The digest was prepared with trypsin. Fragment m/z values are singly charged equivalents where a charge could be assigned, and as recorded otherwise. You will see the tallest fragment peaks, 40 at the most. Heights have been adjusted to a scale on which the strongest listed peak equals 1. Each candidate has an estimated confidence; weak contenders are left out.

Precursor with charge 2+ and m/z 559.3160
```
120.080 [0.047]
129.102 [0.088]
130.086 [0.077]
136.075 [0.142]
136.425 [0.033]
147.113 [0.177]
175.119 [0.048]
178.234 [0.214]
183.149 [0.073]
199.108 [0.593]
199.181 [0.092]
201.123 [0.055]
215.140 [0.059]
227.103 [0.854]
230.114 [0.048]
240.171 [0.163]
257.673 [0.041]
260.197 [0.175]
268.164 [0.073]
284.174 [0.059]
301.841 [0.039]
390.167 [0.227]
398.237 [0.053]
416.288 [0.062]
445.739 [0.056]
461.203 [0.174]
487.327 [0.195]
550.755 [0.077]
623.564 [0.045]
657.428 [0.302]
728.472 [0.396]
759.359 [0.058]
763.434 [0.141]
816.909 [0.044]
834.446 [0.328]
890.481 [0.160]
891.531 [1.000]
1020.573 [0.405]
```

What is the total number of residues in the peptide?
11 residues in total.

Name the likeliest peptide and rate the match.
PEYAVAAGVLK (prob. 0.99)

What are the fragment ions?
147.11: y1 +K, 260.20: y2 +L, 416.29: y4 +GV, 487.33: y5 +A, 657.43: y7 +VA, 728.47: y8 +A, 891.53: y9 +Y, 1020.57: y10 +E, 227.10: b2 +PE, 390.17: b3 +Y, 461.20: b4 +A, 129.10: y1-18, 130.09: y1-17, 199.11: a2, 136.08: Imm-Y

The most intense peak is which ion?
You are looking at y9 at m/z 891.531, which corresponds to the last 9 residues (YAVAAGVLK), charge 1+.

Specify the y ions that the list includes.
y1, y2, y4, y5, y7, y8, y9 and y10.